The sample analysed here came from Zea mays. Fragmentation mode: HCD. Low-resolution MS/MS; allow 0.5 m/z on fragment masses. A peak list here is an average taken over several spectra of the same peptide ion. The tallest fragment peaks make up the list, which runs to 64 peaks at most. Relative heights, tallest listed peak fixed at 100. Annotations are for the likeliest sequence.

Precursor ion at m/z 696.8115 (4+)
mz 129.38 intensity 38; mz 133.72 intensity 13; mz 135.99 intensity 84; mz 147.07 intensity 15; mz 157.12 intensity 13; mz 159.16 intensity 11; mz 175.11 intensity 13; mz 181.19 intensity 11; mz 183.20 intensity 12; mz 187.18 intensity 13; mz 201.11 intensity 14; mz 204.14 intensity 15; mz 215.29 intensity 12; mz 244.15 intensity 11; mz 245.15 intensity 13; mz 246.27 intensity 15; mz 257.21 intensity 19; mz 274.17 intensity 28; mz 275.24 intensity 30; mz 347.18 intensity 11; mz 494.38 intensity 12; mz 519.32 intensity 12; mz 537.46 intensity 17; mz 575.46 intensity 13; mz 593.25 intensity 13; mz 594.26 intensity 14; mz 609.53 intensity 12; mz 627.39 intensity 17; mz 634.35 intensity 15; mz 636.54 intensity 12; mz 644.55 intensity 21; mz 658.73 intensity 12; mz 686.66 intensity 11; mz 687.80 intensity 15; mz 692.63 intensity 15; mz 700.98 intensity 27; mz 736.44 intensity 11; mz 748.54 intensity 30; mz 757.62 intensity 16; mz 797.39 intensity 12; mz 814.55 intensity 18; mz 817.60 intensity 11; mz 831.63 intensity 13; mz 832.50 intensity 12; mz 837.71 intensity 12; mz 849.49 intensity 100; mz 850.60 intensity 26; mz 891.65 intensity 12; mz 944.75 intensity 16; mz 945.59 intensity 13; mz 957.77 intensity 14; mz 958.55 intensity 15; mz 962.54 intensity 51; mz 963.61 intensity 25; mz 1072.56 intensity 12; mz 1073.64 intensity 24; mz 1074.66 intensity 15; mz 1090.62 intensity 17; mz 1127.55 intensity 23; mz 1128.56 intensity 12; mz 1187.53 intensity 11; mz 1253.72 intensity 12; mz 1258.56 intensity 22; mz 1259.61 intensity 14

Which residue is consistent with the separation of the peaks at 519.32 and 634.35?
Observed difference: 115.03. Matching residue: aspartate (D). Residue mass: 115.03.

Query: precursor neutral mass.
A neutral mass of 2783.217 Da follows from (m/z − 1.00728) × 4.

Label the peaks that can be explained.
147.07 (y1) | 275.24 (y2) | 519.32 (y4) | 634.35 (y5) | 849.49 (y7) | 962.54 (y8) | 1090.62 (y9) | 1253.72 (y10) | 274.17 (b2) | 636.54 (b12++) | 700.98 (b13++) | 257.21 (y2-H2O) | 1072.56 (y9-H2O) | 246.27 (a2) | 748.54 (y6 or y12-H2O++) | 757.62 (y12++ or b14-H2O++) | 135.99 (imm(Y)) | 850.60 (y7 isotope) | 963.61 (y8 isotope)

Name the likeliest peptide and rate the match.
IC[Carbamidomethyl]ADGGANHIFDEMYQITNDEDKK, probability 99%

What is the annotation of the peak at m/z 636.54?
You are looking at b12++ at m/z 636.54, which corresponds to the first 12 residues (ICADGGANHIFD), charge 2+.